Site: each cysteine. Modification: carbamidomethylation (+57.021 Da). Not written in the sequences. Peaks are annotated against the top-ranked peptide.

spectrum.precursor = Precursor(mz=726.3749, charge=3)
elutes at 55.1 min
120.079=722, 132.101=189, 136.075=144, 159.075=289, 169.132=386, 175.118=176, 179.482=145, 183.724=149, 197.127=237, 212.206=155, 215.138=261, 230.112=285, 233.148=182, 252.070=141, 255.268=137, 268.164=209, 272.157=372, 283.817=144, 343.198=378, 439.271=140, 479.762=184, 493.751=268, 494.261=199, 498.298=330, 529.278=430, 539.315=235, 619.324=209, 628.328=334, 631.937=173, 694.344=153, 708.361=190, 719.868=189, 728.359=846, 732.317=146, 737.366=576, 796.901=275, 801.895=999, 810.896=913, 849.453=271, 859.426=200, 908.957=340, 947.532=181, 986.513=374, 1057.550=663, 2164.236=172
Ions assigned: y1 +L = 132.101, y2 +T = 233.148, b4 = 498.298, b7 +FGF = 849.453, b8 +H = 986.513, b9 +A = 1057.550, b9^2 = 529.278, b11^2 +PT = 628.328, b13^2 +MS = 737.366, b14^2 +F = 810.896, b15^2 +P = 859.426, b16^2 +V = 908.957, y2-18 = 215.138, y3-18 = 272.157, y4-18 = 343.198, y6-18 = 539.315, b11-18^2 = 619.324, b13-18^2 = 728.359, b14-18^2 = 801.895, int. GT = 159.075, int. PV-28 = 169.132, int. PV = 197.127, int. AGT = 230.112, int. PVA = 268.164, imm F = 120.079
Putative peptide: RLIDFGFHAPTMSFPVAGTL
How sure: almost certain
Modified residues: none; Chemical formula: C102H153N25O26S; Bond coverage: 11 of 19; Residues the ladder does not order: R1-D4, F5-F7, P10-T11, M12-S13, A17-G18

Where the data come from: Protease used: trypsin. Instrument: Orbitrap Exploris 480; fragmentation: HCD.